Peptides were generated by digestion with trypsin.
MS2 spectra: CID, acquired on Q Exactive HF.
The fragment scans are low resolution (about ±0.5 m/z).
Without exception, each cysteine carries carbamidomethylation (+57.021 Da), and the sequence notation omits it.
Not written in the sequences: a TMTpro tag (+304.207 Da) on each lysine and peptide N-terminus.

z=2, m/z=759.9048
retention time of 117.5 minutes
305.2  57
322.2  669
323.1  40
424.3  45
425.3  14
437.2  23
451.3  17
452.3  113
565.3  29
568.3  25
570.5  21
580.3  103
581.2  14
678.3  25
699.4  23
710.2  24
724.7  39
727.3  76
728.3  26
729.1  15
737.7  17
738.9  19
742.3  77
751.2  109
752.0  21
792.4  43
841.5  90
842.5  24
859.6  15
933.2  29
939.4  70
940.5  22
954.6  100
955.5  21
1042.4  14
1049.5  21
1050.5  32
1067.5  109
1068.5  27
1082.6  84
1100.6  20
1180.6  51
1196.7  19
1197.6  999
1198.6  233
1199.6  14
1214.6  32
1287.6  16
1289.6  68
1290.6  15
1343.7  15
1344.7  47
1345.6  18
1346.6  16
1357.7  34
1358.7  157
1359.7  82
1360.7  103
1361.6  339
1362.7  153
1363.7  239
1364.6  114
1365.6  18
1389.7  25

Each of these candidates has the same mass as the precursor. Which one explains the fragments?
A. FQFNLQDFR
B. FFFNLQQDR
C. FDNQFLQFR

A

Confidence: 0.99
Marked peaks: y2-NH3 (305.2), y2 (322.2), a1 (424.3), y3 (437.2), b1 (452.3), y4 (565.3), b2 (580.3), b2 M+1 (581.2), y5 (678.3), a3 (699.4), b3 (727.3), b3 M+1 (728.3), p-H2O 2+ (751.2), y6 (792.4), b4 (841.5), b4 M+1 (842.5), y7 (939.4), y7 M+1 (940.5), b5 (954.6), b5 M+1 (955.5), y8-H2O (1049.5), y8-NH3 (1050.5), y8 (1067.5), y8 M+1 (1068.5), b6 (1082.6), b7-NH3 (1180.6), b7 (1197.6), b7 M+1 (1198.6), b8 (1344.7), b8 M+1 (1345.6)